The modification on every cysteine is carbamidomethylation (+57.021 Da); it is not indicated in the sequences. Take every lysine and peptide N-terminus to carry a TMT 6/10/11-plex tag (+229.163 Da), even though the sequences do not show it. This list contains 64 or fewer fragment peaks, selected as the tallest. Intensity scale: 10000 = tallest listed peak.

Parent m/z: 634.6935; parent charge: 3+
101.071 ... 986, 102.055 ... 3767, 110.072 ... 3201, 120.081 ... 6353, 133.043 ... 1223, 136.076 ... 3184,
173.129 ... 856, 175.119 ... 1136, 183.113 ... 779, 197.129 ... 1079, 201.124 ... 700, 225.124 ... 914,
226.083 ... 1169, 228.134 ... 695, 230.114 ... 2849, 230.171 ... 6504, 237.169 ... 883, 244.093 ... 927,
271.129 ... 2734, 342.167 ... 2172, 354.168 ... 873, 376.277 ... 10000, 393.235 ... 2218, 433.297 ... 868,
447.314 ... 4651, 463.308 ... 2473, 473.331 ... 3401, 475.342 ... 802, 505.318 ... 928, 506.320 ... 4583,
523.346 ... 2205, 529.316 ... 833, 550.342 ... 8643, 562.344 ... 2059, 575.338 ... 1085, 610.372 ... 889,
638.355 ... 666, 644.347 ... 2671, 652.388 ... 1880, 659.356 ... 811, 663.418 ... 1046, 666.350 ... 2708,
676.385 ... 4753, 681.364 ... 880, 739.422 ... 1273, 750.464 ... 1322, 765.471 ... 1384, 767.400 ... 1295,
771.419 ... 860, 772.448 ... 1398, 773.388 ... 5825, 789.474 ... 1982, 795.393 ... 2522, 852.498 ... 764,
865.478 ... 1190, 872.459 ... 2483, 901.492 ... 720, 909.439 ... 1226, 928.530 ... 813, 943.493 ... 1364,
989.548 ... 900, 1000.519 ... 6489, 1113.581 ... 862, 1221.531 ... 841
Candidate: EGLDEVAGIINDAK
ID confidence: very high
Mods: only the fixed ones | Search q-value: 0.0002 | Organism: Homo sapiens
Assignments:
ion	m/z
immonium E	102.055
internal VAG	228.134
intact tag	230.171
y(1)	376.277
y(2)	447.314
b(3)	529.316
y(3)	562.344
b(4)	644.347
y(4)-NH3	659.356
y(4)	676.385
y(5)-NH3	772.448
b(5)	773.388
y(5)	789.474
b(6)	872.459
b(7)	943.493
b(8)	1000.519
Apparently also in the isolation window: YICENQDSISSK (3+), giving y(2) 463.308, b(2) 506.320, y(3) 550.342, b(3) 666.350, y(5) 750.464, b(4) 795.393, b(5) 909.439

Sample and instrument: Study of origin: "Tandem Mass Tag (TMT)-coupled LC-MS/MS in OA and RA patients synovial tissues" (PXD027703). Source species: Homo sapiens. Sample details: run type: fraction series; material: synovial tissue; mixed groups: rheumatoid arthritis pools and osteoarthritis pools; extract: high pH reversed-phase peptide fraction. The digest was prepared with trypsin. MS2 spectra: HCD, acquired on Q Exactive.